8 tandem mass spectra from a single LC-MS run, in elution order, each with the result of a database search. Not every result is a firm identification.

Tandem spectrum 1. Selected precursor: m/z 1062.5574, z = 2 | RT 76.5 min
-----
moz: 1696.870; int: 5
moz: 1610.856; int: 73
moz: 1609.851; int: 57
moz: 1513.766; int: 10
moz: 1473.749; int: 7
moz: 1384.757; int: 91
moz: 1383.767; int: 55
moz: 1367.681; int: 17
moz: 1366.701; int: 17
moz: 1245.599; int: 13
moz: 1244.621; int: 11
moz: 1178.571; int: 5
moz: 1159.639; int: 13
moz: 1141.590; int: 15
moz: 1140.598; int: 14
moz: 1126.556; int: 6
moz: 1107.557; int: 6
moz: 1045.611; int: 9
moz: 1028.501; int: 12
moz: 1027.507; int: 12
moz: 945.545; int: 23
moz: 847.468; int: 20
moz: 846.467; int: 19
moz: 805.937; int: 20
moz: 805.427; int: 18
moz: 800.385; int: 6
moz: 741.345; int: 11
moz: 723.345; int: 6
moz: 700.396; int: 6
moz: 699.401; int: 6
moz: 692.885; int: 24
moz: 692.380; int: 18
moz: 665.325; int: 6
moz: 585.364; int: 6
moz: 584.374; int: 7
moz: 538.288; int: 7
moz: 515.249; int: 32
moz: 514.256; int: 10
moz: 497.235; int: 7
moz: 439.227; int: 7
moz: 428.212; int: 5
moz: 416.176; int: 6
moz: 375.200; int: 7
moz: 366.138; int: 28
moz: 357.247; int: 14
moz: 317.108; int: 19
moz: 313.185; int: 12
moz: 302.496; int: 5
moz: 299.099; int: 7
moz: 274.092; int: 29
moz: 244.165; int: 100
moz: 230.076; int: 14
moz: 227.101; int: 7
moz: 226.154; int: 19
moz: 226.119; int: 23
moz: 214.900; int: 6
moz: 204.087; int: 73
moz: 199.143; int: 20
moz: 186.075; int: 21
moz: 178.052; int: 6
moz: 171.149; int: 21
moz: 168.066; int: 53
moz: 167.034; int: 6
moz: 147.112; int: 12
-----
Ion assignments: 147.112: y1 | 244.165: y2 | 357.247: y3 | 584.374: y5 | 699.401: y6 | 846.467: y7 | 945.545: y8 | 1159.639: y10 | 1384.757: y12 | 692.885: y12++ | 1609.851: y14 | 805.427: y14++ | 1696.870: y15 | 199.143: b2 | 313.185: b3 | 428.212: b4 | 515.249: b5 | 226.154: y2-H2O | 497.235: b5-H2O | 171.149: a2 | 299.099: internal NN(deam)S-H2O | 317.108: internal NN(deam)S | 416.176: internal VNN(deam)S | 665.325: internal PQPQN(deam)V | 847.468: y7 M+1 | 1610.856: y14 M+1
Possible sequences:
#1 VVNN(deam)SPQPQN(deam)VVFDVQIPK - 0.35
#2 VVNN(deam)SPQ(deam)PQNVVFDVQIPK - 0.35
#3 VVNN(deam)SPQPQNVVFDVQ(deam)IPK - 0.15
Positional isomers that this scan does not fully resolve.
Protein match: Inter-alpha-trypsin inhibitor heavy chain H2 (ITIH2, P19823)

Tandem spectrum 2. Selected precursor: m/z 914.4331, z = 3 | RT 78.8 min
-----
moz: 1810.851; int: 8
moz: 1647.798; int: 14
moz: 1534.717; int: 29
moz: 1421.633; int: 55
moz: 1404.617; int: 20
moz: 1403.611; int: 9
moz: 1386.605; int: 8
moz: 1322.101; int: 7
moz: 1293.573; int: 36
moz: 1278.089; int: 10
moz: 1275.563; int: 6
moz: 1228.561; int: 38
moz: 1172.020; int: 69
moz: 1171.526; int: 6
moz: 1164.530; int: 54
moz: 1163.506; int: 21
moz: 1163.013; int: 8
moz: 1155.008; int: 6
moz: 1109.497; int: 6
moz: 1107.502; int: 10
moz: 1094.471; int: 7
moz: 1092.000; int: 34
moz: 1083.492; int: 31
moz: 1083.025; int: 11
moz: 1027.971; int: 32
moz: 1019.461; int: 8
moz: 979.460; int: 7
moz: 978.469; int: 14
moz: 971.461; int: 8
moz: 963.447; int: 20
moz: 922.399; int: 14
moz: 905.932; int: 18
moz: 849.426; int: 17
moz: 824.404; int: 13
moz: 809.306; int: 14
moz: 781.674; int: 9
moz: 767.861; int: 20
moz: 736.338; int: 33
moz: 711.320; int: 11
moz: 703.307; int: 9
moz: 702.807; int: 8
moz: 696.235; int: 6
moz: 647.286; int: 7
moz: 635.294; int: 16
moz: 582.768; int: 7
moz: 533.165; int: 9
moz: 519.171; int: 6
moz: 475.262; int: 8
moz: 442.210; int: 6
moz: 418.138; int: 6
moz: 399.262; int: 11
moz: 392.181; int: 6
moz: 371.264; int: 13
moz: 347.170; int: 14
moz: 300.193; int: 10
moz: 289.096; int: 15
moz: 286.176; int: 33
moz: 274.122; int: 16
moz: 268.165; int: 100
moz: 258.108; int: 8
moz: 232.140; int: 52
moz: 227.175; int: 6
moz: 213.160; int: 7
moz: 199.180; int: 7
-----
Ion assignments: 232.140: y2 | 347.170: y3 | 475.262: y4 | 635.294: y5 | 736.338: y6 | 849.426: y7 | 978.469: y8 | 1107.502: y9 | 1164.530: y10 | 582.768: y10++ | 1293.573: y11 | 647.286: y11++ | 1421.633: y12 | 711.320: y12++ | 1534.717: y13 | 767.861: y13++ | 1647.798: y14 | 824.404: y14++ | 1810.851: y15 | 905.932: y15++ | 963.447: y16++ | 1027.971: y17++ | 1092.000: y18++ | 1172.020: y19++ | 1228.561: y20++ | 1278.089: y21++ | 286.176: b3 | 399.262: b4 | 1094.471: b9 | 1275.563: y11-H2O | 1403.611: y12-H2O | 1404.617: y12-NH3 | 702.807: y12-NH3++ | 1019.461: y17-NH3++ | 1083.492: y18-NH3++ | 1163.013: y19-H2O++ | 1163.506: y19-NH3++ | 268.165: b3-H2O | 371.264: a4 | 199.180: internal LI-CO | 213.160: internal VL | 227.175: internal LI | 258.108: internal QE | 274.122: internal LC(cam) | 289.096: internal C(cam)Q | 300.193: internal SVL | 392.181: internal N(deam)YL | 418.138: internal C(cam)QE | 533.165: internal C(cam)QEN(deam) | 703.307: y12-NH3++ M+1
Possible sequences:
#1 VSVLC(cam)QEN(deam)YLIQEGEEITC(cam)KDGR - 0.98
Modified residues: carbamidomethylation on C5, deamidation on N8 and carbamidomethylation on C19 | Elemental formula: C114H185N31O43S2 | Protein match: Complement factor H (CFH, P08603) | Stretches of unproven order: V1-S2, G22-R23

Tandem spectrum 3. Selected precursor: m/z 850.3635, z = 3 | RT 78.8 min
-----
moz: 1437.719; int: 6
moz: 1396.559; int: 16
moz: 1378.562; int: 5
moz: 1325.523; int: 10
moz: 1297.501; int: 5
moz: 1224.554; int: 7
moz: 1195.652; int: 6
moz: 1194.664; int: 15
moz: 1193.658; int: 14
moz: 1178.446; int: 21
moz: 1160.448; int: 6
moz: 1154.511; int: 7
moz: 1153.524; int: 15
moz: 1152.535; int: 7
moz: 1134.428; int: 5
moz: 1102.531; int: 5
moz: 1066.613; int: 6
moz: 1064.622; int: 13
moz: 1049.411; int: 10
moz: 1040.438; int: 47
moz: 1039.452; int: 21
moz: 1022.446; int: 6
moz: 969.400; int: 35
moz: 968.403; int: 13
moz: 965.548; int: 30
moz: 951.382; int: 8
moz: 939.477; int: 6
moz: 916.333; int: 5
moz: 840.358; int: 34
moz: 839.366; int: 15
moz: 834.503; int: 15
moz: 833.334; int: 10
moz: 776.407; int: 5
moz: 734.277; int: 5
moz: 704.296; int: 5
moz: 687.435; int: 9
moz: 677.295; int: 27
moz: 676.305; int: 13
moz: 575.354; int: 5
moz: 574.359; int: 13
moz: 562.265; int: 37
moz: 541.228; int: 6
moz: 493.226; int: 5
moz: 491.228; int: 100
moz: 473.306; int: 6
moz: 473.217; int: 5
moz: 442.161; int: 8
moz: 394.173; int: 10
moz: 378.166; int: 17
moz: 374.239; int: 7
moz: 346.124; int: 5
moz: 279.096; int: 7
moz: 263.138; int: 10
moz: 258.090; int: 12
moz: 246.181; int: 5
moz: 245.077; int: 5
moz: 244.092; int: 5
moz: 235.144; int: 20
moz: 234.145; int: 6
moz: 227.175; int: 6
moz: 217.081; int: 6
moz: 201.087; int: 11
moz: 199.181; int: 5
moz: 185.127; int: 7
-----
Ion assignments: 234.145: y2 | 394.173: y3 | 491.228: y4 | 562.265: y5 | 677.295: y6 | 840.358: y7 | 969.400: y8 | 1040.438: y9 | 1153.524: y10 | 1224.554: y11 | 263.138: b2 | 378.166: b3 | 541.228: b4 | 704.296: b5 | 833.334: b6 | 1049.411: b8 | 1178.446: b9 | 1325.523: b10 | 1396.559: b11 | 473.217: y4-H2O | 951.382: y8-H2O | 1160.448: b9-H2O | 1378.562: b11-H2O | 235.144: a2 | 185.127: internal AI | 201.087: internal AE | 217.081: internal TD | 245.077: internal DE | 258.090: internal PC(cam) | 279.096: internal YD | 346.124: internal ETD | 442.161: internal YDY
Possible sequences:
#1 VYDYYETDEFAIAEYN(deam)APC(cam)SK - 0.95
Modified residues: deamidation on N16 and carbamidomethylation on C19 | Elemental formula: C115H157N23O41S | Protein match: Alpha-2-macroglobulin (A2M, P01023) | Stretches of unproven order: V1-Y2, T7-D8, S20-K21

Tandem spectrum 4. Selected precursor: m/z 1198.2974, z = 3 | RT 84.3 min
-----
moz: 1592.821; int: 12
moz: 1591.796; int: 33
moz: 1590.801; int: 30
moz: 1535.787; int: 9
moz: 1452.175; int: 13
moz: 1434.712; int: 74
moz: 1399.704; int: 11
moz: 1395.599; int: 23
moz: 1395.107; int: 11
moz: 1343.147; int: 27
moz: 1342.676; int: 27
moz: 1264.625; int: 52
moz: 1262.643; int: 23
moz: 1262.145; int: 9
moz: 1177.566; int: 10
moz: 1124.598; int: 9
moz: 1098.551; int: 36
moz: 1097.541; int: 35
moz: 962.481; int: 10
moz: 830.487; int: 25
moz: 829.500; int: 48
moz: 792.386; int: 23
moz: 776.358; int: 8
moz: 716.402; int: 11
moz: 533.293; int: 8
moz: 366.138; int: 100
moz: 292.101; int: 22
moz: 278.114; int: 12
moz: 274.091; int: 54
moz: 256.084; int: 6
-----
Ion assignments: 533.293: y5 | 792.386: y7 | 962.481: y9 | 1177.566: y11 | 1264.625: y12 | 1434.712: y14 | 1590.801: y16 | 716.402: b6 | 829.500: b7 | 1399.704: b26++ | 1098.551: b20-NH3++ | 1591.796: y16 M+1
Possible sequences:
#1 KQLQFALPDSLTTWEIQGVGISNTGIC(cam)VADTVK via the M+3 peak - 0.90
Modified residues: carbamidomethylation on C27 | Elemental formula: C159H257N41O51S | Protein match: Complement C5 (C5, P01031) | Stretches of unproven order: K1-A6, P8-Q17, G18-V19, G20-I21, N23-T24, G25-I26, C27-V28, A29-K33

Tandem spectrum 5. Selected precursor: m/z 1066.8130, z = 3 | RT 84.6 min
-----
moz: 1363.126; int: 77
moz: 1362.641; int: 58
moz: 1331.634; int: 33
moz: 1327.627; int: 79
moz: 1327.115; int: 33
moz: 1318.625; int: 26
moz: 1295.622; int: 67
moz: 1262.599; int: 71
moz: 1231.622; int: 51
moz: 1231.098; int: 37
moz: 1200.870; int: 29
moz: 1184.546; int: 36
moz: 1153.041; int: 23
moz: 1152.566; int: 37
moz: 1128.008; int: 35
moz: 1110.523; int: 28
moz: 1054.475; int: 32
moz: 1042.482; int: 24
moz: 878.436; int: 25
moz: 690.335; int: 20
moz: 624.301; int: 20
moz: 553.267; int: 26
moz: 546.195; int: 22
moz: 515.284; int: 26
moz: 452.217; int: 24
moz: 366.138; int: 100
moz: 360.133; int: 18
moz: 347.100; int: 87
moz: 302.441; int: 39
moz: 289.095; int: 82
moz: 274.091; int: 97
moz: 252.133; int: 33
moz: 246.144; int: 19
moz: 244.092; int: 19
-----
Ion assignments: 452.217: y4 | 553.267: y5 | 624.301: y6 | 1042.482: y9 | 1054.475: y17++ | 1128.008: y18++ | 1184.546: y19++ | 1262.599: y21++ | 1327.115: y22++ | 1362.641: y23++ | 347.100: b3 | 546.195: b5 | 360.133: internal C(cam)QA | 1327.627: y22++ M+1
Possible sequences:
#1 GEC(cam)QAEGVLFFQGDREWFW(kyn)DLATGTM(ox)K - 0.35

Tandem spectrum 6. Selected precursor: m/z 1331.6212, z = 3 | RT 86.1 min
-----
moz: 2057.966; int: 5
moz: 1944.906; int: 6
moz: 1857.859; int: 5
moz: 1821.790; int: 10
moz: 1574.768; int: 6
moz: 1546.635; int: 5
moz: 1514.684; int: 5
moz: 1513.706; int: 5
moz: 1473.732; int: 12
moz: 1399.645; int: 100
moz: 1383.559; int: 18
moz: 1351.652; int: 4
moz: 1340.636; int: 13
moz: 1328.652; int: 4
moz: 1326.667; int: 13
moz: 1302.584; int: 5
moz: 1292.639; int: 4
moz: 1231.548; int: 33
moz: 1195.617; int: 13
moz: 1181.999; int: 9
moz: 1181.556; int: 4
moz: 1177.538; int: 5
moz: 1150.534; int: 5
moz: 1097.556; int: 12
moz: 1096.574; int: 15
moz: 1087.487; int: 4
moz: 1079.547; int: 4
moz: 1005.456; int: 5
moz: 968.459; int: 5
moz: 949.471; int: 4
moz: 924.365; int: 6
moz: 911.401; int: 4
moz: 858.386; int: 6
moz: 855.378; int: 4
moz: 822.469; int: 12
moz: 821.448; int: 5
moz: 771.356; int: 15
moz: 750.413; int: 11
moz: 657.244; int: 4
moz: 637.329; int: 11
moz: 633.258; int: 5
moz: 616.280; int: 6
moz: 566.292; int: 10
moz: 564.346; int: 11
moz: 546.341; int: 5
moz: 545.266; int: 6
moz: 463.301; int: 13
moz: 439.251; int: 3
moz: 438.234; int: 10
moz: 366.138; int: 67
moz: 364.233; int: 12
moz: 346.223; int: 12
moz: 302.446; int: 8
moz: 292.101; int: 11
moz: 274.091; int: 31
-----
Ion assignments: 545.266: y5 | 771.356: y7 | 858.386: y8 | 1005.456: y9 | 1231.548: y11 | 616.280: y11++ | 1302.584: y12 | 1399.645: y13 | 1857.859: y17 | 1944.906: y18 | 2057.966: y19 | 1513.706: y29++ | 1383.559: b13 | 1821.790: b17 | 911.401: b17++ | 439.251: internal PVEL
Possible sequences:
#1 LHDN(deam)QNGWSGDSAPVELILSDETLPAPEFSPEPESGR via the M+1 peak - 0.70
#2 LHDNQ(deam)NGWSGDSAPVELILSDETLPAPEFSPEPESGR via the M+1 peak - 0.20
Protein match: Alpha-1B-glycoprotein (A1BG, P04217)

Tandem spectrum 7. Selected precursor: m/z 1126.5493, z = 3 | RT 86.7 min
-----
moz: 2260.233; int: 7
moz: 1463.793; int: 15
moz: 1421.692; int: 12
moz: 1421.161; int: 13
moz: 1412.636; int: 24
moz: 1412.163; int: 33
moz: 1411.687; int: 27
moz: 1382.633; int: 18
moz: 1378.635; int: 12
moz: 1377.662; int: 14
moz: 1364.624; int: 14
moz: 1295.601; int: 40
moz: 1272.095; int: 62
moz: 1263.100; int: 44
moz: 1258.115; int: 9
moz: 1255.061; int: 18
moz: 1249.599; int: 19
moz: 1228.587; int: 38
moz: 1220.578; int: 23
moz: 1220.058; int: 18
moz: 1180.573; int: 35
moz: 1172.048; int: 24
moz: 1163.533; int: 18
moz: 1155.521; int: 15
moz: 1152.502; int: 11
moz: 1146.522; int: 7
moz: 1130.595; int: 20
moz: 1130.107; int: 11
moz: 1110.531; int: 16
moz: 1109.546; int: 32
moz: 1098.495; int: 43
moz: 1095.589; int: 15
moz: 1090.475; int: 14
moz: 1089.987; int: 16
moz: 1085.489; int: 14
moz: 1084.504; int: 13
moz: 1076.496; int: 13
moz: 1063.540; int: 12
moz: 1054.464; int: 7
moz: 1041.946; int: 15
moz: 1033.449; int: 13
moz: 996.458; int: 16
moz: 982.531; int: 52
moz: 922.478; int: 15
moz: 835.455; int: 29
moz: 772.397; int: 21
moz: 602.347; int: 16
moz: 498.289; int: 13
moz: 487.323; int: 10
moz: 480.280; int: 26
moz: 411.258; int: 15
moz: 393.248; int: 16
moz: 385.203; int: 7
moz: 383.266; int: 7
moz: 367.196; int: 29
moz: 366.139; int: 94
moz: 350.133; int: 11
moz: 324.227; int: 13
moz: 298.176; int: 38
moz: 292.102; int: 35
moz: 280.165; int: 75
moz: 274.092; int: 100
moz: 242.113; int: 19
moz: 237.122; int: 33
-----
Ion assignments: 237.122: y2 | 835.455: y8 | 922.478: y9 | 996.458: b8 | 1109.546: b9 | 1180.573: b10 | 1295.601: b11 | 1382.633: b12 | 1041.946: b18++ | 1098.495: b19++ | 1172.048: b20++ | 1228.587: b21++ | 1272.095: b22++ | 1163.533: b10-NH3 | 1364.624: b12-H2O | 1033.449: b18-NH3++ | 1089.987: b19-NH3++ | 1220.058: b21-NH3++ | 1263.100: b22-H2O++ | 1411.687: b25-H2O++ | 1412.163: b25-NH3++ | 280.165: internal LSP-H2O | 298.176: internal LSP | 411.258: internal LSPL | 498.289: internal PLSIS
Possible sequences:
#1 FATTFYQHLADSKNDNDNIFLSPLSISTAF - 0.90
Modified residues: none | Elemental formula: C154H225N37O49 | Protein match: Antithrombin-III (SERPINC1, P01008) | Stretches of unproven order: F1-H8, K13-N18, P23-T28, A29-F30

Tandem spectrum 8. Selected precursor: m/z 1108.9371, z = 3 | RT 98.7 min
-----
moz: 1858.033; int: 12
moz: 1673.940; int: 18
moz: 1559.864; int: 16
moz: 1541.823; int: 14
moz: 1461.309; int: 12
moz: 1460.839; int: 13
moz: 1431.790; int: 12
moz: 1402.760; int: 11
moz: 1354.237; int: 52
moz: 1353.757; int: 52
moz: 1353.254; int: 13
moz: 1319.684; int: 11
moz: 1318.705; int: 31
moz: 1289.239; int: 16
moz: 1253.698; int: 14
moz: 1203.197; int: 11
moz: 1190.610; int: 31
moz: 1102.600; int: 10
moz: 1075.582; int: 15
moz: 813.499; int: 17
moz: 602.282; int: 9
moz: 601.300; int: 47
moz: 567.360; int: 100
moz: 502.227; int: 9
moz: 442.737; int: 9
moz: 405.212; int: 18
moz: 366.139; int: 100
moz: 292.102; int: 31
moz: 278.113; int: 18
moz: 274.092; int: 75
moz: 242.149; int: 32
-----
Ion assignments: 567.360: y5 | 813.499: y7 | 1075.582: y9 | 1190.610: y10 | 1318.705: y11 | 1431.790: y12 | 1559.864: y13 | 1353.254: y24++ | 1402.760: y25++ | 1541.823: y27++ | 242.149: b2 | 405.212: b3 | 502.227: b4-H2O | 601.300: b5-H2O | 602.282: b5-NH3 | 1102.600: parent-H2O+++ | 1353.757: y24++ M+1
Possible sequences:
#1 QLYN(deam)VEATSYALLALLQLKDFDFVPPVVR via the M+1 peak - 0.55
#2 QLYNVEATSYALLALLQ(deam)LKDFDFVPPVVR via the M+1 peak - 0.35
Protein match: Complement C3 (C3, P01024)

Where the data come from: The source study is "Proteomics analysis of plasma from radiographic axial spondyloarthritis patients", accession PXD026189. organism=Homo sapiens. Sample details: material: depleted plasma; time: baseline; treatment: none (pre-treatment); clinical group: axial spondyloarthritis, responder. Peptides were generated by digestion with trypsin. Data were collected on Q Exactive HF.